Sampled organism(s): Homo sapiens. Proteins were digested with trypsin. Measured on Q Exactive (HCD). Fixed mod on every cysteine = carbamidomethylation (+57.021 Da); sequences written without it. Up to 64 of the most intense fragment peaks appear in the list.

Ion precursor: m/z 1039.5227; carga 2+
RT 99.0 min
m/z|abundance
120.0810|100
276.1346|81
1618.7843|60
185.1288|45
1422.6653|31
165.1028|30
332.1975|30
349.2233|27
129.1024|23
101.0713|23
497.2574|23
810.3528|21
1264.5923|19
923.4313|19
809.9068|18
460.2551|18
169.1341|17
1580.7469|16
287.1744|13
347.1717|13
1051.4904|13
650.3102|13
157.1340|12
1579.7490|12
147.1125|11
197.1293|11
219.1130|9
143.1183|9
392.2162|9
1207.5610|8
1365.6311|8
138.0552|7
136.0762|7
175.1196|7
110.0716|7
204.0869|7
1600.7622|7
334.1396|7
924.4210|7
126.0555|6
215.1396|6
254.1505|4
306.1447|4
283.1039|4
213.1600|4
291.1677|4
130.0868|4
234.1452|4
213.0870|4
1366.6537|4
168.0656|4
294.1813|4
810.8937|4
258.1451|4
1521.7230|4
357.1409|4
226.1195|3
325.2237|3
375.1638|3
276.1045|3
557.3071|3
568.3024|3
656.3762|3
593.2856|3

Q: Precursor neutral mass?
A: Applying (m/z − 1.00728) × 2 yields 2077.031 Da.

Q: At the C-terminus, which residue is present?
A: K, lysine.

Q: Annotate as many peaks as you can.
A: 101.0713 immonium Q, 120.0810 immonium F, 129.1024 y_1-18, 130.0868 y_1-17, 147.1125 y_1, 157.1340 a_2, 169.1341 int. PV-28, 185.1288 b_2, 197.1293 int. PV, 219.1130 int. AF, 226.1195 int. QP, 234.1452 y_2, 254.1505 int. PVG, 258.1451 int. VGT, 276.1346 int. FQ, 291.1677 y_3, 332.1975 b_3, 347.1717 int. AFQ, 392.2162 y_4, 460.2551 b_4, 557.3071 b_5, 593.2856 y_7, 650.3102 y_8, 656.3762 b_6, 809.9068 y_18^2+, 810.3528 y_9, 923.4313 y_10, 1051.4904 y_11, 1207.5610 y_13, 1264.5923 y_14, 1365.6311 y_15, 1422.6653 y_16, 1521.7230 y_17, 1600.7622 y_18-18, 1618.7843 y_18

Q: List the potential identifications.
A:
- IAFQPVGTGGVQLCGGGSTGSK (0.99)